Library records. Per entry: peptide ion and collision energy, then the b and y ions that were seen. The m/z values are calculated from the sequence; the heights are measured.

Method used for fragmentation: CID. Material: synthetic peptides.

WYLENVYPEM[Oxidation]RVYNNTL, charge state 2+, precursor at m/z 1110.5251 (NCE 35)
* 1252.599, 100 y10
* 1415.662, 50 y11
* 968.451, 25 b7
* 805.388, 15 b6
* 1044.978, 15 b16 2+
* 1759.815, 9 b13
* 994.454, 8 b15 2+
* 1596.752, 8 b12
* 879.412, 7 y14 2+
* 879.468, 7 y7
* 1628.774, 6 y13
* 1026.504, 6 y8
* 1514.731, 6 y12
* 937.433, 5 b14 2+
* 880.411, 4 b13 2+
* 592.277, 4 b4
* 624.299, 3 y5
* 935.954, 3 y15 2+
* 706.320, 3 b5
* 1497.683, 3 b11
* 1757.816, 3 y14
* 461.235, 2 y4
* 1155.546, 2 y9
* 463.234, 2 b3
* 350.150, 2 b2
* 1065.504, 2 b8
* 1873.858, 2 b14
* 1341.582, 1 b10
* 723.367, 1 y6
* 708.335, 1 y11 2+
* 1870.900, 1 y15
* 1017.485, 1 y16 2+
* 814.891, 1 y13 2+
* 1194.547, 1 b9
* 749.345, 1 b11 2+
* 798.879, 1 b12 2+
* 347.193, 1 y3
* 578.277, 1 y9 2+
* 1987.901, 1 b15

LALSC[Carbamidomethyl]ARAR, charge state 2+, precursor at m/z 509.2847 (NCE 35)
* 616.312, 100 b6
* 417.224, 99 y7 2+
* 843.451, 95 b8
* 175.119, 90 y1
* 772.413, 79 b7
* 452.743, 77 y8 2+
* 185.128, 70 b2
* 720.357, 49 y6
* 246.156, 46 y2
* 360.682, 41 y6 2+
* 473.294, 35 y4
* 385.245, 29 b4
* 633.325, 29 y5
* 298.213, 29 b3
* 317.166, 24 y5 2+
* 833.441, 21 y7
* 402.257, 13 y3
* 386.710, 11 b7 2+
* 545.275, 9 b5
* 422.229, 8 b8 2+
* 237.151, 6 y4 2+
* 904.478, 2 y8

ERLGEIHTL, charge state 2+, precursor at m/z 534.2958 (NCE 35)
* 468.749, 100 b8 2+
* 418.225, 62 b7 2+
* 698.383, 37 b6
* 585.299, 35 b5
* 835.442, 21 b7
* 469.775, 18 y8 2+
* 483.293, 11 y4
* 233.150, 10 y2
* 370.208, 8 y3
* 456.257, 3 b4
* 782.441, 3 y7
* 286.151, 3 b2
* 669.357, 1 y6
* 399.235, 1 b3
* 936.490, 1 b8
* 612.335, 1 y5
* 335.182, 1 y6 2+
* 391.724, 1 y7 2+
* 349.695, 1 b6 2+
* 242.150, 1 y4 2+
* 938.542, 1 y8
* 293.153, 1 b5 2+

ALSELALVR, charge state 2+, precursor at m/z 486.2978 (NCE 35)
* 787.467, 100 y7
* 458.309, 46 y4
* 387.271, 30 y3
* 571.393, 24 y5
* 274.187, 23 y2
* 585.324, 21 b6
* 514.287, 20 b5
* 185.128, 20 b2
* 698.408, 18 b7
* 797.477, 17 b8
* 394.237, 17 y7 2+
* 700.435, 12 y6
* 175.119, 11 y1
* 401.203, 9 b4
* 272.160, 5 b3
* 450.779, 3 y8 2+
* 900.551, 1 y8
* 350.721, 1 y6 2+
* 286.200, 1 y5 2+
* 229.658, 1 y4 2+

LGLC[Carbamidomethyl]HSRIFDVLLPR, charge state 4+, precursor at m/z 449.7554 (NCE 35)
* 649.837, 100 b11 2+
* 706.379, 60 b12 2+
* 385.256, 40 y3
* 272.172, 36 y2
* 600.303, 32 b10 2+
* 561.643, 15 y14 3+
* 498.340, 14 y4
* 400.538, 12 b10 3+
* 433.561, 7 b11 3+
* 508.950, 7 b13 3+
* 471.255, 6 b12 3+
* 249.674, 5 y4 2+
* 542.636, 3 y13 3+
* 542.790, 3 b9 2+
* 175.119, 2 y1
* 193.132, 2 y3 2+
* 762.921, 1 b13 2+
* 597.408, 1 y5
* 504.942, 1 y12 3+
* 608.364, 1 y10 2+
* 299.208, 1 y5 2+
* 564.848, 1 y9 2+
* 171.113, 1 b2
* 136.589, 1 y2 2+
* 676.893, 1 y11 2+
* 362.196, 1 b9 3+
* 712.435, 1 y6
* 412.713, 1 b7 2+
* 581.286, 1 b5
* 376.901, 1 y9 3+
* 469.255, 1 b8 2+
* 284.197, 1 b3
* 291.147, 1 b5 2+
* 356.721, 1 y6 2+
* 275.478, 1 b7 3+
* 444.228, 1 b4
* 756.909, 1 y12 2+
* 668.318, 1 b6
* 334.663, 1 b6 2+
* 937.504, 1 b8
* 813.451, 1 y13 2+
* 859.504, 1 y7
* 972.588, 1 y8
* 824.420, 1 b7
* 1298.667, 1 b11
* 1084.572, 1 b9

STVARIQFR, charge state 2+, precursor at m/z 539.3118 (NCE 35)
* 515.294, 100 b5
* 563.330, 83 y4
* 756.436, 60 b7
* 903.505, 51 b8
* 450.246, 42 y3
* 175.119, 33 y1
* 322.187, 23 y2
* 628.378, 15 b6
* 445.272, 14 y7 2+
* 189.087, 14 b2
* 395.738, 12 y6 2+
* 288.155, 10 b3
* 495.796, 9 y8 2+
* 360.219, 7 y5 2+
* 359.193, 6 b4
* 790.468, 6 y6
* 378.722, 3 b7 2+
* 314.692, 3 b6 2+
* 719.431, 2 y5
* 452.256, 2 b8 2+
* 258.150, 2 b5 2+
* 889.537, 1 y7
* 282.169, 1 y4 2+